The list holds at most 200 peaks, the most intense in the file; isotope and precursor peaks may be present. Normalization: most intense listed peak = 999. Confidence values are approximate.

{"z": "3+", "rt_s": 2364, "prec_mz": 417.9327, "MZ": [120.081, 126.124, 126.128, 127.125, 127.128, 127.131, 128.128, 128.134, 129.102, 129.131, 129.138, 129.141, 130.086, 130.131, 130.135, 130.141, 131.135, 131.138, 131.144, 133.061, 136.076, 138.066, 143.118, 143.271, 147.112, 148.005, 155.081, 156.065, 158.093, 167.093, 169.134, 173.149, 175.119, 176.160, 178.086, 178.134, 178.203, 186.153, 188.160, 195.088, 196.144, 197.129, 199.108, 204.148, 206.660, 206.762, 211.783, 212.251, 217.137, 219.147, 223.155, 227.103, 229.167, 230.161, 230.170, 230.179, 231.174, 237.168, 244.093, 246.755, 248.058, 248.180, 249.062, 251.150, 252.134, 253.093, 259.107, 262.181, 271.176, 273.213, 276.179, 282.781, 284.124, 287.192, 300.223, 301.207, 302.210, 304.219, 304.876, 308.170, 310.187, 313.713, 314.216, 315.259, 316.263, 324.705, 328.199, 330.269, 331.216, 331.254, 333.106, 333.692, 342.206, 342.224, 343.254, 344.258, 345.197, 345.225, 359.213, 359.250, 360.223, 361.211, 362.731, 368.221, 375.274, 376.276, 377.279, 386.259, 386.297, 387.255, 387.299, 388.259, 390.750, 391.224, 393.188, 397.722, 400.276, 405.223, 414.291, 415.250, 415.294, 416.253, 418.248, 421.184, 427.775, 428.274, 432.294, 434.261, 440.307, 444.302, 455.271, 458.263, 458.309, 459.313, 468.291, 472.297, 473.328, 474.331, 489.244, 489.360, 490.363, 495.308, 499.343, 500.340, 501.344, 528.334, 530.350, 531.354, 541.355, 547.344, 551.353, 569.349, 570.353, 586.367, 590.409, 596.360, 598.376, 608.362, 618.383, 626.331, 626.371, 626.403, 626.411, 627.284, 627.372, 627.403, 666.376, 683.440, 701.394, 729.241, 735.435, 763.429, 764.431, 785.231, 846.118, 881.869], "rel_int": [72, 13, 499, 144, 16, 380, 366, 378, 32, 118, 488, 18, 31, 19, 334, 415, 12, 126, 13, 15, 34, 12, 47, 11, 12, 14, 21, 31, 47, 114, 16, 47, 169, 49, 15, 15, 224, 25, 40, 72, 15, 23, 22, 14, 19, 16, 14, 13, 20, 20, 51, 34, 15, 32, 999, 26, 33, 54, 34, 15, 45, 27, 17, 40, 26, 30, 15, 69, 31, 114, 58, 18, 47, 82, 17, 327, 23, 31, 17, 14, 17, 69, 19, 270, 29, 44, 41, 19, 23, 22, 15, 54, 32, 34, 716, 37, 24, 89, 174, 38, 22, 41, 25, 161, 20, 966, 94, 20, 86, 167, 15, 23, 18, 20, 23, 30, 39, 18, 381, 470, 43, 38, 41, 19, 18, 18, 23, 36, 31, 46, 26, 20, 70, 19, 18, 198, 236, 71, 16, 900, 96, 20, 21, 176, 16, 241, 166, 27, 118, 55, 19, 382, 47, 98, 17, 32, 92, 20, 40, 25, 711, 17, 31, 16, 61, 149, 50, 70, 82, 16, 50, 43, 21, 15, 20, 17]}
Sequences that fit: {"[TMT6plex]-LPEGHLK[TMT6plex]": 0.98}
PTMs: a TMT 6/10/11-plex tag on the N-terminus and a TMT 6/10/11-plex tag on K7
Chemical formula: C52[13C]8H100N12[15N]2O14
Calculated monoisotopic mass: 1250.7753 Da
Explained intensity: 57%
Bonds covered: 6 of 6
From protein: Heat shock 70 kDa protein 12A (Hspa12a, Q8K0U4)
Measured neutral mass: 1250.776 Da
Order taken from the database: none
What each peak is: reporter ion (126.124), reporter ion (126.128), reporter ion (127.125), reporter ion (127.128), reporter ion (127.131), reporter ion (128.128), reporter ion (128.134), reporter ion (129.131), reporter ion (129.138), reporter ion (129.141), reporter ion (130.131), reporter ion (130.135), reporter ion (130.141), reporter ion (131.135), reporter ion (131.138), reporter ion (131.144), intact tag (230.170), intact tag M+1 (231.174), internal PEG (284.124), internal GHL (308.170), y3^2 (313.713), y3^2 M+1 (314.216), a1 (315.259), a1 M+1 (316.263), y4^2 (342.224), b1 (343.254), b1 M+1 (344.258), y1-NH3 (359.250), y1 (376.276), y1 M+1 (377.279), internal PEGH (421.184), b2 (440.307), y6^2 (455.271), y2 (489.360), y2 M+1 (490.363), a3 (541.355), b3 (569.349), b3 M+1 (570.353), a4 (598.376), b4-H2O (608.362), b4 (626.371), y4 (683.440), a5 (735.435), b5 (763.429), b5 M+1 (764.431)

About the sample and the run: The sample was taken from Mus musculus. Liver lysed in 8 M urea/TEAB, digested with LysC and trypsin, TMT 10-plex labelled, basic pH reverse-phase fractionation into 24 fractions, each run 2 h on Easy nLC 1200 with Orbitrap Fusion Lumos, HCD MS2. Conditions of this sample: run type: fraction series; material: liver; genotype: Hlcs floxed; time: 24 h fasted; tmt mix: eGFP-injected control and iCre-injected Hlcs liver knockout; fraction: 6. enzyme=trypsin. Fragmentation: HCD; instrument: Orbitrap Fusion Lumos.